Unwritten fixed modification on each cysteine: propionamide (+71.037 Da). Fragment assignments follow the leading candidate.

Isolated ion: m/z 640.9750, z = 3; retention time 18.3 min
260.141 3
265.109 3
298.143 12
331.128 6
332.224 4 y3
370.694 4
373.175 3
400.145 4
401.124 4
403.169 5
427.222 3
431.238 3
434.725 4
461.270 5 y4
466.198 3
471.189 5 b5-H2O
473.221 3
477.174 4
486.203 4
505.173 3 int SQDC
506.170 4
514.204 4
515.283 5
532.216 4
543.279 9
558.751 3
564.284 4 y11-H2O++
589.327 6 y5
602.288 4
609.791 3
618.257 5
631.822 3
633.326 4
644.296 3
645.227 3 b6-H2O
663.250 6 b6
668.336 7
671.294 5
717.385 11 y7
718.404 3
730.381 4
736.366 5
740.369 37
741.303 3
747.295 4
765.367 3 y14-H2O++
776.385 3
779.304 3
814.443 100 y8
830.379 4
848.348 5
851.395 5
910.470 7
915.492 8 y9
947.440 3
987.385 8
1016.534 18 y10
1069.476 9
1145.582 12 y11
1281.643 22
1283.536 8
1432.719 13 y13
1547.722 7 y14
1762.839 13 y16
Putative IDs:
- SASQDCIETTPGAQEGKK | 0.99
Modified residues: only the fixed ones
Elemental formula: C77H129N23O32S
Error: +7.1 ppm
Backbone bonds with an ion: 12 of 17
Source protein: Amyloid-beta A4 precursor protein-binding family A member 2 (APBA2, Q99767)
Location: 478-495
Protein's organism: Homo sapiens

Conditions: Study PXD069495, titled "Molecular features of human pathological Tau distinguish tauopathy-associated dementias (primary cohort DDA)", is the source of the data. Sample origin: Homo sapiens. Experimental condition: material: cerebral cortex; clinical group: chronic traumatic encephalopathy; extract: sarkosyl-insoluble fraction. The proteins underwent trypsin digestion. Instrument | timsTOF Pro.